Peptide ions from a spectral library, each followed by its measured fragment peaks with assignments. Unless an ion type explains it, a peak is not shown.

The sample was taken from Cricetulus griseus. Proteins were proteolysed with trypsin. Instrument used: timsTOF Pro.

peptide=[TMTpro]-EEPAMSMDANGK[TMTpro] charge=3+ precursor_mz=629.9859
104.053	14	imm M
434.258	18	b1
508.341	21	y2
535.304	13	a2
563.299	79	b2
605.352	11	y3-NH3
622.383	16	y3
660.348	13	b3
693.417	13	y4
703.394	22	a4
731.389	100	b4
808.447	12	y5
834.431	9	a5
862.427	16	b5
931.453	11	b6-H2O
Match confidence: 99%